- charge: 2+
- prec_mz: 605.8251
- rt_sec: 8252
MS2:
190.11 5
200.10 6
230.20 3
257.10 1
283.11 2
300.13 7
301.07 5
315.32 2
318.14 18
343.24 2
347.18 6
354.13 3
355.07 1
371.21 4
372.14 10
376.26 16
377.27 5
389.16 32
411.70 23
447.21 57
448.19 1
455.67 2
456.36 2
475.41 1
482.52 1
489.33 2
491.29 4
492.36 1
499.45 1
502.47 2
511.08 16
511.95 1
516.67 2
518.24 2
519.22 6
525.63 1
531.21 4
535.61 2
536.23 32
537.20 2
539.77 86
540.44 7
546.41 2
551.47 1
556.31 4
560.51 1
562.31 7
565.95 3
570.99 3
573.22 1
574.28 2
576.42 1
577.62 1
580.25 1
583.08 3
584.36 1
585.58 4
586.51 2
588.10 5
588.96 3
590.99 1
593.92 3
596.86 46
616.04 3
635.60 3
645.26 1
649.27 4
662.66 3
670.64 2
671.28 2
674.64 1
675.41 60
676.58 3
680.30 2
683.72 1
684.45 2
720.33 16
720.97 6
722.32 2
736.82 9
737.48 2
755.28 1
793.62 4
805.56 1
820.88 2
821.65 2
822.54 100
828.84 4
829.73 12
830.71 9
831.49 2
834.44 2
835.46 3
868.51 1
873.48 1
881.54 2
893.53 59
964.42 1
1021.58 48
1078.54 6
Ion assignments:
190.11	y2
318.14	y3
389.16	y4
536.23	y5
649.27	y6
720.33	y7
834.44	y8
377.27	b1
491.29	b2
562.31	b3
675.41	b4
822.54	b5
893.53	b6
1021.58	b7
1078.54	b8
300.13	y3-H2O
371.21	y4-H2O
372.14	y4-NH3
519.22	y5-NH3
596.86	precursor-H2O++
492.36	b2 M+1
537.20	y5 M+1
676.58	b4 M+1
Top hit: (tmt)-FNALFAQGN
Assignment confidence: confident, 99%
PTMs: a TMT 6/10/11-plex tag on the N-terminus
Error: +0.9 ppm
Matched intensity: 55%
Backbone bonds with an ion: 8 of 8
Protein match: Clathrin heavy chain 1 (CLTC, Q00610)
Residues: 368-376
Organism: Homo sapiens
Neutral mass: 1209.636 Da
Cleavage: one end was not made by the enzyme
Residues the ladder does not order: none

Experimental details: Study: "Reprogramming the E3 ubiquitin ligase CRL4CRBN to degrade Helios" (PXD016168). The sample is from Homo sapiens. The study develops small-molecule molecular glues that reprogram the CRL4-CRBN E3 ligase to degrade the Treg transcription factor Helios. Global proteomics in Jurkat cells treated with DMSO (triplicate) or 1 µM of compound ALV1 or ALV2 for 4 hours assesses degradation selectivity, with all conditions multiplexed in one TMT 11-plex pool analysed as 24 fractions. Sample conditions: run type: fraction series; strain: Jurkat; material: cells; health: T-cell acute lymphoblastic leukemia cell line; time: 4 hours; tmt channels: vehicle (DMSO) x3, ALV1 1 µM, ALV2 1 µM; fraction: 3. Digestion of the proteins employed trypsin. Instrument: Orbitrap Fusion Lumos, CID. MS2 resolution: low (0.5 m/z tolerance).